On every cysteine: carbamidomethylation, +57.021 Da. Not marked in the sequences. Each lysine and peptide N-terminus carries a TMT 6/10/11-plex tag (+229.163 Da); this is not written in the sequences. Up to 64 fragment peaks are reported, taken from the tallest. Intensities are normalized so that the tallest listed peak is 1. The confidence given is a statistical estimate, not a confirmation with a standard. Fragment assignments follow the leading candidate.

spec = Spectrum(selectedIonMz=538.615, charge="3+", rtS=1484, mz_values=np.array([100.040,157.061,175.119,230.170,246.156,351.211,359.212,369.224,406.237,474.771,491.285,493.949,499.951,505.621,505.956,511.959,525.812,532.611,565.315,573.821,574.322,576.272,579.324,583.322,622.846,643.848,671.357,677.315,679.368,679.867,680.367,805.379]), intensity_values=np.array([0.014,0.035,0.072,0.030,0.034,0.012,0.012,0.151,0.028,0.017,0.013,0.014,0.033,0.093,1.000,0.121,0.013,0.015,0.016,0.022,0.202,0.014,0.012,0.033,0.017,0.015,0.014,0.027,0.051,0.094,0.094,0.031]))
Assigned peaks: 175.119 is y1; 369.224 is y3; 359.212 is b1; 351.211 is y3-H2O; 579.324 is y9-H3PO4^2+; 574.322 is b7-H3PO4^2+; 622.846 is b8-H3PO4^2+; 505.956 is prec-H3PO4^3+; 532.611 is prec-H2O^3+; 230.170 is whole tag
Possible sequences:
* ESTSSKS[Phospho]PPR (75%)
* something unlisted (25%)

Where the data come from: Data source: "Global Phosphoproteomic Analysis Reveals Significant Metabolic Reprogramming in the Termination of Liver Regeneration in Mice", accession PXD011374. Sample from Mus musculus. Conditions of this sample: material: liver; extract: phosphopeptides (IMAC enrichment). The proteins were cleaved with trypsin. Run on Q Exactive Plus, fragmented with HCD.